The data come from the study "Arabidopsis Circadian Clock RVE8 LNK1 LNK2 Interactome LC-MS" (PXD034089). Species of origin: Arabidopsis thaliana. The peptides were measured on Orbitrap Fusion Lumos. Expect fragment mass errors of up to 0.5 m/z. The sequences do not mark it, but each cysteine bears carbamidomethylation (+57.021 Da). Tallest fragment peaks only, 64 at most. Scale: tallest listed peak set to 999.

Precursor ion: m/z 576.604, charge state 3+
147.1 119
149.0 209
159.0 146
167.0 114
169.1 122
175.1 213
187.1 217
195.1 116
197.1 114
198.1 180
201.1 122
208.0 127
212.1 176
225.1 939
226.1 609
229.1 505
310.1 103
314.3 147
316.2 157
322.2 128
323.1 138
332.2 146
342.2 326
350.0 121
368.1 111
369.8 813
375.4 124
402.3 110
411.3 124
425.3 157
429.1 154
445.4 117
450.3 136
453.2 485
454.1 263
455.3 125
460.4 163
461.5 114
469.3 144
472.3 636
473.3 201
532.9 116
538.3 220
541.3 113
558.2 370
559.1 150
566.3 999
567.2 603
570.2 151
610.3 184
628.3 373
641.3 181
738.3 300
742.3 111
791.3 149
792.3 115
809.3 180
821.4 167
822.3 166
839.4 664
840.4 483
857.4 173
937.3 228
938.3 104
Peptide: SHPMIPQPNSS[Phospho]PSLR, probability 0.65; alternatively SHPMIPQPNS[Phospho]SPSLR, probability 0.35
Positional isomers that this scan does not fully resolve.
Source protein: Protein LNK1 (LNK1, A8MQN2)
Species: Arabidopsis thaliana
Assigned peaks, assuming the first:
147.1 119 none
149.0 209 none
159.0 146 none
167.0 114 none
169.1 122 none
175.1 213 y_1
187.1 217 none
195.1 116 none
197.1 114 a_2
198.1 180 none
201.1 122 none
208.0 127 none
212.1 176 none
225.1 939 b_2
226.1 609 none
229.1 505 none
310.1 103 none
314.3 147 none
316.2 157 none
322.2 128 b_3
323.1 138 none
332.2 146 b_6^2
342.2 326 none
350.0 121 none
368.1 111 none
369.8 813 none
375.4 124 y_3
402.3 110 none
411.3 124 none
425.3 157 none
429.1 154 none
445.4 117 none
450.3 136 none
453.2 485 b_4
454.1 263 none
455.3 125 none
460.4 163 none
461.5 114 none
469.3 144 y_8^2
472.3 636 y_4
473.3 201 y_4 13C
532.9 116 none
538.3 220 none
541.3 113 y_5-98
558.2 370 none
559.1 150 none
566.3 999 b_5
567.2 603 none
570.2 151 none
610.3 184 none
628.3 373 y_6-98 or b_12-98^2
641.3 181 none
738.3 300 none
742.3 111 none
791.3 149 b_7
792.3 115 none
809.3 180 none
821.4 167 none
822.3 166 none
839.4 664 none
840.4 483 none
857.4 173 none
937.3 228 y_8
938.3 104 y_8 13C